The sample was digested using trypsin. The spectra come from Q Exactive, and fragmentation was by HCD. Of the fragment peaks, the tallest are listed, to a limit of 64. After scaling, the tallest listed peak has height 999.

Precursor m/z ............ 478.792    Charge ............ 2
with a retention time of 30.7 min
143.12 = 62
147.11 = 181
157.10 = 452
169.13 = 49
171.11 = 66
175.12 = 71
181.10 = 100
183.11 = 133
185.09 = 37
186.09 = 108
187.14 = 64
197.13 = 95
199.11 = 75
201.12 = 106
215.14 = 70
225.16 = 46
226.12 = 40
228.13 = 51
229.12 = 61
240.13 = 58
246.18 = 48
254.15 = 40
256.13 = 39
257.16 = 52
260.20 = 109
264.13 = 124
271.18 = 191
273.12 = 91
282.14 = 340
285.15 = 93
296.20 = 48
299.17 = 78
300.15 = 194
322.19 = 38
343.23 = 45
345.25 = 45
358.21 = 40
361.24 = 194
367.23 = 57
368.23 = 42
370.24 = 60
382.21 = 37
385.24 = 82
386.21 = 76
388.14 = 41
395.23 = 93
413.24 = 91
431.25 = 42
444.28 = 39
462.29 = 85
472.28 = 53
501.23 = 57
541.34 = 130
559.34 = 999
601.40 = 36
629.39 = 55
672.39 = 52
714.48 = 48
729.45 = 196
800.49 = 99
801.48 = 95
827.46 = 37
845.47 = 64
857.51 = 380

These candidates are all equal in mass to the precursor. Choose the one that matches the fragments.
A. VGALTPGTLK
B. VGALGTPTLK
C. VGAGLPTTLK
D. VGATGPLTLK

C, which is VGAGLPTTLK.

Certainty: 99%
Ions assigned: 559.34 (y5), 157.10 (b2), 857.51 (y9), 282.14 (int PTT-H2O), 729.45 (y7), 361.24 (y3), 300.15 (int PTT), 147.11 (y1), 541.34 (y5-H2O), 260.20 (y2), 186.09 (int GAG), 181.10 (int PT-H2O), 800.49 (y8), 197.13 (int TL-H2O), 285.15 (b4), 413.24 (int LPTT), 462.29 (y4), 299.17 (int GAGL), 199.11 (int PT), 215.14 (int TL), 171.11 (int GL), 187.14 (int TL-CO), 143.12 (int GL-CO), 257.16 (a4), 228.13 (b3), 343.23 (y3-H2O), 444.28 (y4-H2O)